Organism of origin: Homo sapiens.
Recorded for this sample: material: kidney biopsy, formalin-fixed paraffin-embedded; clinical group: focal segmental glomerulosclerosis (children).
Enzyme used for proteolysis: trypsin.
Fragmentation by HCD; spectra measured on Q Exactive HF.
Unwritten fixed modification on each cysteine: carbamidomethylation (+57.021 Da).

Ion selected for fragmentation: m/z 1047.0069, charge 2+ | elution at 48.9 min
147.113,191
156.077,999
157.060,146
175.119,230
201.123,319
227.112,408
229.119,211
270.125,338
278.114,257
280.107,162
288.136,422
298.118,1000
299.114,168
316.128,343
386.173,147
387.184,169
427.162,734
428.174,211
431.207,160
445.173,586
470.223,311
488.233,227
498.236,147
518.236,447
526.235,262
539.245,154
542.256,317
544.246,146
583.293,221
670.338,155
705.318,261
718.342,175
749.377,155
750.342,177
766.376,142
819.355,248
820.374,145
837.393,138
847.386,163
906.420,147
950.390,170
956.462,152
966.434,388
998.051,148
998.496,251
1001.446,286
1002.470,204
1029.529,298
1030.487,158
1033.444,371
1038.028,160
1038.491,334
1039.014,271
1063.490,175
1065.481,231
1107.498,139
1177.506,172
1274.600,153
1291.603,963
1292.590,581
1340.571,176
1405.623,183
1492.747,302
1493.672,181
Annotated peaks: 156.077: y1, 201.123: a2, 229.119: b2, 386.173: y3, 387.184: b4, 428.174: SNPE internal, 470.223: b5-H2O, 488.233: b5, 542.256: y5, 670.338: b7-H2O, 705.318: y6, 750.342: PEVFNY internal, 819.355: y7, 966.434: y8, 1038.491: parent-NH3 2+, 1065.481: y9, 1177.506: y10-NH3, 1291.603: y11, 1405.623: y12
Proposed peptide: DITGTLSNPEVFNYGVETH
Confidence: 0.99
Not ruled out: none close
Modified residues: none | Elemental formula: C92H137N23O33 | Calculated mass: 2091.9749 Da | Share of listed intensity explained: 34% | Taxon: Homo sapiens | Neutral mass: 2091.999 Da | Specificity: one end was not made by the enzyme